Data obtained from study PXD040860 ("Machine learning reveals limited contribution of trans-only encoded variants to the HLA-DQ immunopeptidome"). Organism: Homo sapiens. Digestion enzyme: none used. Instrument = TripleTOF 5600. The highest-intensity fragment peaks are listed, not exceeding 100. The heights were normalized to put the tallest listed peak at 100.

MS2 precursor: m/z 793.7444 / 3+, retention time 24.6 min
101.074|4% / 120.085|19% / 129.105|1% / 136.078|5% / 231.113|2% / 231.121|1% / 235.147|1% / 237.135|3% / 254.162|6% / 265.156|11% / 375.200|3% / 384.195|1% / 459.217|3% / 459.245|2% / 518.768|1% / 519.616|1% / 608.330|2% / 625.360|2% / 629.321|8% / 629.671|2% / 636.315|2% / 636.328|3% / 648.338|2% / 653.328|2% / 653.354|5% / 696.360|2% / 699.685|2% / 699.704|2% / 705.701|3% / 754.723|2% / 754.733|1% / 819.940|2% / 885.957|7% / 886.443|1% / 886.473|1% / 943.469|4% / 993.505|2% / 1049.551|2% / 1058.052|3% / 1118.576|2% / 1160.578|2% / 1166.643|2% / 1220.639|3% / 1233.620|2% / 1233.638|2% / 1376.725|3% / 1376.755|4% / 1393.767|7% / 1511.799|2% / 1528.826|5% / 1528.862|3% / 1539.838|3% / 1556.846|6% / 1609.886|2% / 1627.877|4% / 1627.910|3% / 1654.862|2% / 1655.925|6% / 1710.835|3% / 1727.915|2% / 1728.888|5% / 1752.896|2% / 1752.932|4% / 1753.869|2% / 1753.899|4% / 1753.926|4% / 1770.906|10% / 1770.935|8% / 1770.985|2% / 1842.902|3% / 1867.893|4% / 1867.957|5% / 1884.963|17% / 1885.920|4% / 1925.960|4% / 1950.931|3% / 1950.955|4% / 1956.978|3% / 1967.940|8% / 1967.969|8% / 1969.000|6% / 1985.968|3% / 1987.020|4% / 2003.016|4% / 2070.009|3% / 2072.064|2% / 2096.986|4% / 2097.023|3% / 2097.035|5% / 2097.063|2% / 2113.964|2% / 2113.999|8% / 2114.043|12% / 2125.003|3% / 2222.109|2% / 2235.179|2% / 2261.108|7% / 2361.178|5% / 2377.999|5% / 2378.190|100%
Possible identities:
1) RPGRGEPRFIAVGYVDDTQFV (prob. 99%)
Modifications: none
Elemental formula: C107H163N31O31
Protein match: HLA class I histocompatibility antigen, A alpha chain (HLA-A, P04439)
Residues: 38-58
Organism: Homo sapiens
Precursor neutral mass: 2378.211 Da
Stretches of unproven order: R1-P2, G3-E6, P7-I10, A11-G13, F20-V21
Fragment assignments: y2+ at 265.16, b2+ at 254.16, b6+ at 653.35, b10+ at 1166.64, b13+ at 1393.77, b14+ at 1556.85, b15+ at 1655.93, b16+ at 1770.94, b16++ at 885.96, b17++ at 943.47, b18+ at 1987.02, b19++ at 1058.05, b2-NH3+ at 237.14, b6-NH3+ at 636.32, b9-NH3++ at 518.77, b13-NH3+ at 1376.76, b14-NH3+ at 1539.84, b15-NH3++ at 819.94, b16-H2O+ at 1752.93, b16-NH3+ at 1753.93, b17-H2O+ at 1867.96, b18-H2O+ at 1969.00, b19-H2O+ at 2097.06, a14+ at 1528.86, imm(Y) at 136.08